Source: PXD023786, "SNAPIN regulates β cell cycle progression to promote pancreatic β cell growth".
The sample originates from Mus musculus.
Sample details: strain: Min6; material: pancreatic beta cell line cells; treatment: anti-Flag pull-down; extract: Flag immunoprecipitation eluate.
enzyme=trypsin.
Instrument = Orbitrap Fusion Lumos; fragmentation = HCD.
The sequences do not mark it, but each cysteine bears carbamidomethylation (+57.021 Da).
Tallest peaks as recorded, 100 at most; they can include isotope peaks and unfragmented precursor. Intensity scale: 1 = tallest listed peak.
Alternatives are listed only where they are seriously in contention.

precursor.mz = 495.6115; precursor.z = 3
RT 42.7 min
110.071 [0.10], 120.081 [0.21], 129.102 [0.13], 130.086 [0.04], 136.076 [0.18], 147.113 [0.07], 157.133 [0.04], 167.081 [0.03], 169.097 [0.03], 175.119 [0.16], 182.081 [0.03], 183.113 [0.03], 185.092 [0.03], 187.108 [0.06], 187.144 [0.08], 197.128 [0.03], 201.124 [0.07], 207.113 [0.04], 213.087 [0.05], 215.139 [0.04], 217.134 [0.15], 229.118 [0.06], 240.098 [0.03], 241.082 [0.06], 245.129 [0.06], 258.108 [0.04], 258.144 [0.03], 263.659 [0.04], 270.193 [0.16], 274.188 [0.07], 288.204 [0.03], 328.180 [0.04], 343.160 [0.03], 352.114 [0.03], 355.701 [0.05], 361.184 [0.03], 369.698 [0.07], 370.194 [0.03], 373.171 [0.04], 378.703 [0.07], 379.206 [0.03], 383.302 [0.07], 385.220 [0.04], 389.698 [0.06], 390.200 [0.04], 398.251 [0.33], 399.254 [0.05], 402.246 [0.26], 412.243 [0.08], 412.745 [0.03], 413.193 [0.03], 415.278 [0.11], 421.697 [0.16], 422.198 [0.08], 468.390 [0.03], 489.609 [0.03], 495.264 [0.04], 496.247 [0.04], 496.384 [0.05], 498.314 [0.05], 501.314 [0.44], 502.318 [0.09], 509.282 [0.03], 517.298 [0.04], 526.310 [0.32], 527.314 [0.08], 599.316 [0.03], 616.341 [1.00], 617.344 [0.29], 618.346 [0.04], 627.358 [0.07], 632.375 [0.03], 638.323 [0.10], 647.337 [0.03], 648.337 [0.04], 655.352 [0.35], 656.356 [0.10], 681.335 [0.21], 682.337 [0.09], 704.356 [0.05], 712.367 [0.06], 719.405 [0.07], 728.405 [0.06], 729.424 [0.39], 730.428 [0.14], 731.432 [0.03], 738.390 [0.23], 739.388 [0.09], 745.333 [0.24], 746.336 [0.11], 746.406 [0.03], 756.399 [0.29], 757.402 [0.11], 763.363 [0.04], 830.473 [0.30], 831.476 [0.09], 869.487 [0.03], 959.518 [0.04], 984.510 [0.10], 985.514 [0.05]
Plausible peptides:
#1 RLQQETLDVQVR [99%]
Modified residues: none; Elemental formula: C62H109N21O21; Monoisotopic mass: 1483.8107 Da; Backbone bonds with an ion: 10 of 11; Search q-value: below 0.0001; Protein: Advillin (Avil, O88398); Order taken from the database: R1-L2
Explained peaks:
mz,ion
175.119,y1
274.188,y2
402.246,y3
501.314,y4
616.341,y5
729.424,y6
830.473,y7
959.518,y8
270.193,b2
398.251,b3
526.310,b4
263.659,b4++
655.352,b5
328.180,b5++
756.399,b6
378.703,b6++
869.487,b7
984.510,b8
385.220,y3-NH3
599.316,y5-NH3
509.282,b4-NH3
638.323,b5-NH3
738.390,b6-H2O
369.698,b6-H2O++
370.194,b6-NH3++
647.337,b11-NH3++
498.314,a4
627.358,a5
728.405,a6
489.609,p-H2O+++
187.144,internal-TL-CO
197.128,internal-TL-H2O
201.124,internal-LD-CO
215.139,internal-TL
229.118,internal-LD
240.098,internal-QE-H2O
258.108,internal-QE
343.160,internal-DVQ
379.206,b6++ 13C
399.254,b3 13C
502.318,y4 13C
527.314,b4 13C
617.344,y5 13C
618.346,y5 13C2
656.356,b5 13C
730.428,y6 13C
731.432,y6 13C2
739.388,b6-H2O 13C
757.402,b6 13C
831.476,y7 13C
985.514,b8 13C